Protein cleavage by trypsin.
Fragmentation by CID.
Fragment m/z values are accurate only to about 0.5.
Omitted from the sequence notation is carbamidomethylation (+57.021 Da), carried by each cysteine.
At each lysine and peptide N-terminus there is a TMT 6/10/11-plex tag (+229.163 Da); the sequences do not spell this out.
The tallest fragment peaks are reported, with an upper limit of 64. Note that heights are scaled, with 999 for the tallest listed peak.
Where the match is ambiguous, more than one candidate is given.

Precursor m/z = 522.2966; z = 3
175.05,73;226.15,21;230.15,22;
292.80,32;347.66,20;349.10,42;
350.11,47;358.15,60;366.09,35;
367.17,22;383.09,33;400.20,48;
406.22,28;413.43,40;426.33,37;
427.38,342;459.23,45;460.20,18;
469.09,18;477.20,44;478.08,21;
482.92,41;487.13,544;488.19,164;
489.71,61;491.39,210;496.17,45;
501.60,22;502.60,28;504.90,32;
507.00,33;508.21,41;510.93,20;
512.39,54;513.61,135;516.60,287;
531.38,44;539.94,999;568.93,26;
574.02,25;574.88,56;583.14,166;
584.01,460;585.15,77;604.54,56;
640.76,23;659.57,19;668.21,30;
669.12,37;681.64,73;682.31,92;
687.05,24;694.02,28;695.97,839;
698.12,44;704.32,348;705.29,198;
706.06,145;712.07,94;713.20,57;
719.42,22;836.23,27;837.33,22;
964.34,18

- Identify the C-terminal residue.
  Arginine, written R.

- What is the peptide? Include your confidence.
  1. QEPLRQPSPQR (99%)

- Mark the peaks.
  y1 175.05
b1 358.15
y3-NH3 383.09
y3 400.20
b5^2 427.38
a2 459.23
y4 or b2 487.13
y8^2 or b6^2 491.39
precursor-H2O^3 516.60
b7^2 or y9^2 539.94
b8^2 583.14
y5 or b3 584.01
b10^2 695.97
y6 712.07
y6 iso1 713.20

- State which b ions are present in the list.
  b1, b5, b8 and b10.